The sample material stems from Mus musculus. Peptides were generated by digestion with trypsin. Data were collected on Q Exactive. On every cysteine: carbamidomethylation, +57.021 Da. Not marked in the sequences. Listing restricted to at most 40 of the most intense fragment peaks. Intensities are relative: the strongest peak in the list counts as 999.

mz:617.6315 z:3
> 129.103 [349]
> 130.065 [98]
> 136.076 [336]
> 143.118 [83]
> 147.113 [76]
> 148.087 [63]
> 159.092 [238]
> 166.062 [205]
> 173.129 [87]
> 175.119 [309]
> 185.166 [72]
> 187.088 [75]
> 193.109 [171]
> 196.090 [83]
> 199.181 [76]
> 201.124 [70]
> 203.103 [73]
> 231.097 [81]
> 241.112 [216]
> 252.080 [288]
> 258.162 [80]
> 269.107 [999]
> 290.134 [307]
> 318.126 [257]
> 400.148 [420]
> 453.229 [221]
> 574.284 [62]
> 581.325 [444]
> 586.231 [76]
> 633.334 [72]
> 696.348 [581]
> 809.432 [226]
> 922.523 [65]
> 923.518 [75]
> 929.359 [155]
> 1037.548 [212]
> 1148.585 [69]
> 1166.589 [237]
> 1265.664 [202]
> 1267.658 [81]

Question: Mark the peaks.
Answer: 175.119 (y1 +R), 453.229 (y3 +FM), 581.325 (y4 +K), 696.348 (y5 +D), 809.432 (y6 +L), 922.523 (y7 +L), 1037.548 (y8 +D), 1166.589 (y9 +E), 1265.664 (y10 +V), 633.334 (y10++), 269.107 (b2 +MH), 400.148 (b3 +M), 586.231 (b4 +W), 929.359 (b7 +VED), 1148.585 (y9-H2O), 241.112 (a2), 290.134 (internal-MW-CO), 318.126 (internal-MW), 159.092 (imm(W))

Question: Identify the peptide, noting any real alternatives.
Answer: MHMWVEDLLDKFMR
How sure: confident
Close rivals: none close

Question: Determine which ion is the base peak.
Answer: Identity of m/z 269.107: b2 - the first 2 residues (MH), charge 1+.

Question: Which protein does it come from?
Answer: Prenylcysteine oxidase 1 (Pcyox1, Q9CQF9), residues 152 to 165.